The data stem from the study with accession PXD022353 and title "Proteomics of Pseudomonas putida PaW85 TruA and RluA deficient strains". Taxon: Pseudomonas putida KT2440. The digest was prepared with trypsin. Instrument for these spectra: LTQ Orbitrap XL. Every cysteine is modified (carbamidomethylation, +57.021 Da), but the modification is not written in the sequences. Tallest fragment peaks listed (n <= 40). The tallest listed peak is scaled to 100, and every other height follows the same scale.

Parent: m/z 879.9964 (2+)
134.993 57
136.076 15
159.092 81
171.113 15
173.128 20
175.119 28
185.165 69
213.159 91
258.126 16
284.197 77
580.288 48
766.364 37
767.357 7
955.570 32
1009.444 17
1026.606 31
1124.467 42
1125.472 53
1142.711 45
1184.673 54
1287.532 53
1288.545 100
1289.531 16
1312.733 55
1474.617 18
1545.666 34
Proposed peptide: VAIYGAGTAGNQLLAALR (probable)
PTMs: none; Molecular formula: C78H131N23O23; Intensity explained: 28%; Organism: Pseudomonas putida; Neutral mass: 1757.978 Da; Order not shown by the fragments: V1-A2, G5-A6, G7-T8, G10-L17
Fragment assignments:
175.119  y1
955.570  y9
1026.606  y10
1184.673  y12
1312.733  y14
171.113  b2
284.197  b3
136.076  Y immonium